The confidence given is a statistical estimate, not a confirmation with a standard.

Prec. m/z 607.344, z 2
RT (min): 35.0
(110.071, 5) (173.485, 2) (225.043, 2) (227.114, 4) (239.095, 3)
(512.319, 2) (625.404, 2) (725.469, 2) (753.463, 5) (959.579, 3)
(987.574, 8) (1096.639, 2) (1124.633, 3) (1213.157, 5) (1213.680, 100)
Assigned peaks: 227.114: y2 +HA | 512.319: b4 | 625.404: b5 +I | 753.463: b6 +Q | 987.574: b8 +PH | 1124.633: b9 +H | 725.469: a6 | 959.579: a8 | 1096.639: a9 | 1213.680: precursor | 110.071: immonium H
Possible identities:
- RILEIQPHHA 99%
Mods: none
Chemical formula: C54H88N18O14
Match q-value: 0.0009
Protein match: GPI ethanolamine phosphate transferase 3, catalytic subunit (PIGO, Q8TEQ8)
Position in protein: 109-118
Organism: Homo sapiens
Observed mass: 1212.673 Da

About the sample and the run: Sampled organism(s): Homo sapiens. Recorded for this sample: run type: fraction series; strain: SK-N-MC expressing HLA-A*02:01; material: cells; health: Ewing sarcoma; treatment: untreated; extract: HLA class I peptides (bb7.2 immunoprecipitation); fraction: 5. The peptides under study were measured in the absence of a protease digestion step. The spectra were recorded on Orbitrap Fusion.